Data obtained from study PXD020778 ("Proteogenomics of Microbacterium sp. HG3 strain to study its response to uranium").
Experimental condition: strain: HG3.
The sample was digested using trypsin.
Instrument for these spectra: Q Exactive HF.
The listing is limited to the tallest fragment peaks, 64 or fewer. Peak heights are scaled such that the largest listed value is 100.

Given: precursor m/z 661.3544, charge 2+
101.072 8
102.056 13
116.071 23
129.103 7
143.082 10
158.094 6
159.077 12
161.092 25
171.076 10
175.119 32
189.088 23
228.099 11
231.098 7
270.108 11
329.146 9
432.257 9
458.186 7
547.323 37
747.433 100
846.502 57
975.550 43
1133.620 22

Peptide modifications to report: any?
No, none.

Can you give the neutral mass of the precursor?
Multiplying (m/z − 1.00728) by 2 gives a neutral mass of 1320.694 Da.

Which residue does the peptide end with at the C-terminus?
R (arginine).

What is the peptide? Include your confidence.
STGTEVSISTLAR (prob. 0.99)

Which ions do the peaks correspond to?
imm(E) 102.056, y1-NH3 158.094, internal TG 159.077, a2 161.092, b2-H2O 171.076, y1 175.119, b2 189.088, b3-H2O 228.099, internal TE 231.098, b4-H2O 329.146, b5-H2O 458.186, y5 547.323, y7 747.433, y8 846.502, y9 975.550, y11 1133.620

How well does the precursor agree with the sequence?
With a calculated m/z of 661.3515, the error comes to +4.3 ppm.

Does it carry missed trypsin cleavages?
There are none.

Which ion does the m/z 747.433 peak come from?
m/z 747.433 is y7: the last 7 residues (SISTLAR), charge 1+.